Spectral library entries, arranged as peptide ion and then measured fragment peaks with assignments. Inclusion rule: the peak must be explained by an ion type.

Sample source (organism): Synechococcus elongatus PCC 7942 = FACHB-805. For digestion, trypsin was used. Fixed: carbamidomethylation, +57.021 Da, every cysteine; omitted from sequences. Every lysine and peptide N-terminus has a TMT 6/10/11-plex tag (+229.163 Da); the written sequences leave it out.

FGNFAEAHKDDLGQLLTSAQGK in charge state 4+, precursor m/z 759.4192
110.072 33 imm(H)
120.081 18 imm(F)
159.077 6 int. SA
230.170 62 tag ion
272.668 6 y3-NH3++
376.276 30 y1
377.239 7 b1
433.298 99 y2
487.607 11 b9+++
525.950 10 b10+++
544.330 25 y3-NH3
548.304 20 b3
552.278 6 b8++
561.356 60 y3
564.292 61 b11+++
601.986 21 b12+++
620.993 44 b13+++
632.393 42 y4
663.680 100 b14+++
695.372 23 b4
701.374 20 b15+++
719.425 51 y5
730.907 8 b9++
766.408 16 b5
788.420 11 b10++
820.473 58 y6
845.933 31 b11++
867.455 5 a6
895.450 27 b6
902.475 8 b12++
930.986 21 b13++
933.556 14 y7
966.488 20 b7
995.016 46 b14++
1051.558 13 b15++
Estimated probability: 0.99

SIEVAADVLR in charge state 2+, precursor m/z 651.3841
112.087 8 imm(R-NH3)
158.093 12 y1-NH3
175.119 62 y1
230.170 100 tag ion
271.176 10 y2-NH3
288.203 7 y2
317.202 12 b1
387.272 33 y3
430.286 6 b2
559.329 16 b3
658.397 14 b4
729.434 8 b5
743.440 6 y7
800.470 5 b6
872.484 5 y8
915.499 35 b7
985.566 6 y9
1014.568 6 b8
Estimated probability: 0.99